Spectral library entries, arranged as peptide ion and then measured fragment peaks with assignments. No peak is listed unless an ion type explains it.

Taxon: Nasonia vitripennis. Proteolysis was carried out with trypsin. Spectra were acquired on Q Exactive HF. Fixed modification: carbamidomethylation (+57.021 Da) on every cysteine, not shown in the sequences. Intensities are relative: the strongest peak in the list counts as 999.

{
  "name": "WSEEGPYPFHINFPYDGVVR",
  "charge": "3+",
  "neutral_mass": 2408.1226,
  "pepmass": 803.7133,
  "msms": [[175.119, 303, "y1"], [217.081, 128, "internal SE"], [228.134, 104, "internal IN"], [233.128, 148, "internal PY-CO"], [246.124, 152, "a2"], [256.107, 120, "b2-H2O"], [261.123, 109, "internal PY"], [274.119, 247, "b2"], [382.186, 170, "internal PFH"], [385.150, 291, "b3-H2O"], [403.156, 128, "b3"], [430.277, 748, "y4"], [495.268, 108, "internal PFHI"], [545.299, 105, "y5"], [658.841, 226, "y11(2+)"], [708.378, 138, "y6"], [756.386, 155, "internal PFHINF"], [772.385, 118, "y13-NH3(2+)"], [780.899, 882, "y13(2+)"], [805.419, 999, "y7"], [862.427, 165, "y14(2+)"], [910.954, 286, "y15(2+)"], [911.460, 370, "y15(2+) iso1"], [939.471, 779, "y16(2+)"], [952.490, 340, "y8"], [994.985, 220, "y17-H2O(2+)"], [1003.986, 226, "y17(2+)"], [1059.510, 154, "y18-H2O(2+)"], [1066.531, 992, "y9"], [1068.518, 423, "y18(2+)"], [1112.032, 504, "y19(2+)"], [1179.609, 625, "y10"], [1316.667, 264, "y11"], [1560.782, 265, "y13"]]
}
Conf.: 0.99

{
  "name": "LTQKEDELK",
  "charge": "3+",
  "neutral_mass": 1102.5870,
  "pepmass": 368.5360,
  "msms": [[84.045, 84, "imm. E-H2O"], [84.081, 303, "imm. K-NH3"], [86.097, 999, "imm. L/I"], [101.071, 53, "imm. Q"], [102.055, 47, "imm. E"], [129.102, 548, "y1-H2O"], [130.086, 148, "y1-NH3"], [147.113, 284, "y1"], [187.144, 106, "a2"], [202.119, 18, "internal TQ-CO"], [215.139, 47, "b2"], [230.113, 117, "internal TQ"], [242.187, 19, "y2-H2O"], [260.197, 151, "y2"], [371.229, 49, "y3-H2O"], [389.238, 41, "y3"], [436.230, 108, "y7-H2O(2+)"], [436.723, 179, "y7-NH3(2+)"], [486.748, 18, "y8-H2O(2+)"], [487.252, 21, "internal TQKE"], [495.758, 155, "y8(2+)"], [502.212, 21, "internal KEDE"], [504.264, 56, "y4"], [615.294, 49, "y5-H2O"], [633.307, 105, "y5"], [761.404, 219, "y6"]]
}
Conf.: 0.99

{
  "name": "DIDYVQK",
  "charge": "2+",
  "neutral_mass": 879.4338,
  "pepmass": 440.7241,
  "msms": [[72.081, 87, "imm. V"], [84.045, 50, "imm. Q-NH3"], [84.081, 191, "imm. K-NH3"], [86.097, 999, "imm. L/I"], [88.040, 59, "a1"], [101.071, 56, "imm. Q"], [129.102, 353, "y1-H2O"], [130.086, 117, "y1-NH3"], [136.075, 502, "imm. Y"], [147.112, 199, "y1"], [201.123, 951, "a2"], [228.133, 37, "internal VQ"], [229.117, 96, "b2"], [251.103, 46, "internal DY-CO"], [257.161, 51, "y2-H2O"], [258.145, 79, "y2-NH3"], [275.171, 80, "y2"], [279.098, 92, "internal DY"], [344.146, 18, "b3"], [374.240, 48, "y3"], [378.165, 49, "internal DYV"], [537.305, 61, "y4"], [635.298, 18, "y5-NH3"], [652.330, 168, "y5"]]
}
Conf.: 0.99